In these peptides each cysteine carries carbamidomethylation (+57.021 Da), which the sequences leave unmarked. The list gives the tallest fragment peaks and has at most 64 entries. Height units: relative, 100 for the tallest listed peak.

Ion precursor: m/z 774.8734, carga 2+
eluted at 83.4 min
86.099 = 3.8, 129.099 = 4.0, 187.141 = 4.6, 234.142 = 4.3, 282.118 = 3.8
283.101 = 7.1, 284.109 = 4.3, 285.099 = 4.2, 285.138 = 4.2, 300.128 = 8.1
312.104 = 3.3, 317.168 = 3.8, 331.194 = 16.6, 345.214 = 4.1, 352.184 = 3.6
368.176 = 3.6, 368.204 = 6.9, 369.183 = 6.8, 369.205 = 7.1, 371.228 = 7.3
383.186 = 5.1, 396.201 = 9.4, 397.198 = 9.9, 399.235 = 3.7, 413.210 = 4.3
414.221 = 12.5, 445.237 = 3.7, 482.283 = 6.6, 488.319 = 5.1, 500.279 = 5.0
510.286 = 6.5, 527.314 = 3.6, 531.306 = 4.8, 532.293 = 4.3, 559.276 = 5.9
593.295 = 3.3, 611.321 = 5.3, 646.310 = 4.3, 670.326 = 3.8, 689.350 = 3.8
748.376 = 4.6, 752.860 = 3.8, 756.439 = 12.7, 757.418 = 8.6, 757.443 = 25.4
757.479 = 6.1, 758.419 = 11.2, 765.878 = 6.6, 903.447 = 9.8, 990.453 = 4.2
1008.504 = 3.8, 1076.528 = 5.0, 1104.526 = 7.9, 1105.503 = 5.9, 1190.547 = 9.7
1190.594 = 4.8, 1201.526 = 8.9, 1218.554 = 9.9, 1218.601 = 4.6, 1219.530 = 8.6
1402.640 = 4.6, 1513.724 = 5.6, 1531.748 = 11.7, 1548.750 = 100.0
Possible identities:
* TLREGMSQSNNPSK (confidence 99%)
Calculated mass: 1547.7362 Da; Intensity explained: 23%; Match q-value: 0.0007; Protein match: Urease subunit beta (ureB, P69996); Taxon: Helicobacter pylori; Neutral mass: 1547.732 Da
Assignments:
86.099 = 3.8 = Imm-L/I, 129.099 = 4.0 = n/a, 187.141 = 4.6 = a2, 234.142 = 4.3 = y2, 282.118 = 3.8 = n/a
283.101 = 7.1 = n/a, 284.109 = 4.3 = n/a, 285.099 = 4.2 = n/a, 285.138 = 4.2 = n/a, 300.128 = 8.1 = n/a
312.104 = 3.3 = n/a, 317.168 = 3.8 = n/a, 331.194 = 16.6 = y3, 345.214 = 4.1 = n/a, 352.184 = 3.6 = n/a
368.176 = 3.6 = n/a, 368.204 = 6.9 = n/a, 369.183 = 6.8 = n/a, 369.205 = 7.1 = n/a, 371.228 = 7.3 = n/a
383.186 = 5.1 = n/a, 396.201 = 9.4 = n/a, 397.198 = 9.9 = n/a, 399.235 = 3.7 = internal-LRE, 413.210 = 4.3 = n/a
414.221 = 12.5 = n/a, 445.237 = 3.7 = y4, 482.283 = 6.6 = n/a, 488.319 = 5.1 = n/a, 500.279 = 5.0 = b4
510.286 = 6.5 = n/a, 527.314 = 3.6 = n/a, 531.306 = 4.8 = n/a, 532.293 = 4.3 = n/a, 559.276 = 5.9 = y5
593.295 = 3.3 = n/a, 611.321 = 5.3 = n/a, 646.310 = 4.3 = y6, 670.326 = 3.8 = b6-H2O, 689.350 = 3.8 = n/a
748.376 = 4.6 = n/a, 752.860 = 3.8 = n/a, 756.439 = 12.7 = n/a, 757.418 = 8.6 = n/a, 757.443 = 25.4 = n/a
757.479 = 6.1 = n/a, 758.419 = 11.2 = n/a, 765.878 = 6.6 = precursor-H2O++, 903.447 = 9.8 = b8, 990.453 = 4.2 = b9
1008.504 = 3.8 = n/a, 1076.528 = 5.0 = n/a, 1104.526 = 7.9 = b10, 1105.503 = 5.9 = n/a, 1190.547 = 9.7 = a11
1190.594 = 4.8 = n/a, 1201.526 = 8.9 = b11-NH3, 1218.554 = 9.9 = b11, 1218.601 = 4.6 = n/a, 1219.530 = 8.6 = n/a
1402.640 = 4.6 = b13, 1513.724 = 5.6 = n/a, 1531.748 = 11.7 = n/a, 1548.750 = 100.0 = n/a

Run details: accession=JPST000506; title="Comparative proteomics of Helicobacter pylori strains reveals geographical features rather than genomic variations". Conditions of this sample: organism: Helicobacter pylori. The protease here was trypsin.